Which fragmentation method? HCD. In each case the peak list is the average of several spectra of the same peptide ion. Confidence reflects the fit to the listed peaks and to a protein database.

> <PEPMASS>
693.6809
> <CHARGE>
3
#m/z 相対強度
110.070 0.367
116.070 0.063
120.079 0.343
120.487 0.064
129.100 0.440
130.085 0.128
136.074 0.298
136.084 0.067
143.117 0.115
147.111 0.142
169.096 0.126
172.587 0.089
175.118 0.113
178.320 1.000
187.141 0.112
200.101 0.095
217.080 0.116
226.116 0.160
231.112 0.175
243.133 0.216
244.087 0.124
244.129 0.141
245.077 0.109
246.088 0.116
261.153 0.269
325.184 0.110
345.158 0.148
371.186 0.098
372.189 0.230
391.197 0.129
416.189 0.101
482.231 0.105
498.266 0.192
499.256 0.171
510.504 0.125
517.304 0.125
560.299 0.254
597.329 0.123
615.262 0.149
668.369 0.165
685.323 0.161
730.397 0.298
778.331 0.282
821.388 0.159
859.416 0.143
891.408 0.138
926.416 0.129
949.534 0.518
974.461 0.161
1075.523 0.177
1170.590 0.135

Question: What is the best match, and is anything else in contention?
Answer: E(-18.01)FLENYLLTDEGLEAVNK 99%

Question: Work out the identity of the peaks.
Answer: 129.100 [y1-H2O+]; 120.079 [F immonium]; 136.074 [Y immonium]; 730.397 [y7+]; 778.331 [b6+]; 261.153 [y2+]; 560.299 [y5+]; 372.189 [b3+]; 1075.523 [y10+]; 231.112 [a2+]; 974.461 [y9+]; 615.262 [b5+]; 147.111 [y1+]; 244.129 [y2-NH3+]; 891.408 [b7+]; 1170.590 [y11-H2O+]; 391.197 [int(NYL)]; 130.085 [y1-NH3+]; 371.186 [int(GLEA)]

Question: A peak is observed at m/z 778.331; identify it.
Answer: What appears at m/z 778.331 is b6+, namely the first 6 residues (EFLENY), charge 1+.

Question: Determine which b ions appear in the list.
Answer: b3, b5, b6 and b7.

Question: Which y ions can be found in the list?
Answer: y1, y2, y5, y7, y9 and y10.